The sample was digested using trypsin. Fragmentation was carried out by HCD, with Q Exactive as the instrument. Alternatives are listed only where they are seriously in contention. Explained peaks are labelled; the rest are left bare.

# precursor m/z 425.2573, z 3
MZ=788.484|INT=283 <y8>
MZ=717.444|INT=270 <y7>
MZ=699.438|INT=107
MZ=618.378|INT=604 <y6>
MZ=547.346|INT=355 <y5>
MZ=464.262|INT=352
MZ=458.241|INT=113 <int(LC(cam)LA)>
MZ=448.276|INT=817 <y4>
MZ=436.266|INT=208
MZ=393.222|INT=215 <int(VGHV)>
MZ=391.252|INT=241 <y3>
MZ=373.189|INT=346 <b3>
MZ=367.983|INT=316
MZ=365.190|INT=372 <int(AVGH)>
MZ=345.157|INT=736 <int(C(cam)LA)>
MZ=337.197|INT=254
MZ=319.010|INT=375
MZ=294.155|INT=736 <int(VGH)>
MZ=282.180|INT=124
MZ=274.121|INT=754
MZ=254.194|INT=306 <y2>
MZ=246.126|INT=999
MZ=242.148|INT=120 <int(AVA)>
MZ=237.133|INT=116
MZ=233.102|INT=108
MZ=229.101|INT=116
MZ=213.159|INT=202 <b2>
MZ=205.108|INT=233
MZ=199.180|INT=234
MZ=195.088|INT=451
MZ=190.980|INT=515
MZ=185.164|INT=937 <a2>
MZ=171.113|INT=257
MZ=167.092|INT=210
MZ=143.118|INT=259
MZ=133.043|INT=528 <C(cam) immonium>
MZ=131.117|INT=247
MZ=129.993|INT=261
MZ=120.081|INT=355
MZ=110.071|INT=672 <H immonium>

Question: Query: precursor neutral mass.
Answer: 1272.750 Da, obtained as 3 × (m/z − 1.00728).

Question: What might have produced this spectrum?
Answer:
1. VLC(cam)LAVAVGHVK(+8), probability 99%

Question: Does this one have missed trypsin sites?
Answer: Count: 0.

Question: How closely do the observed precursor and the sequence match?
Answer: Referenced to the computed m/z of 425.2562, the error is +2.6 ppm.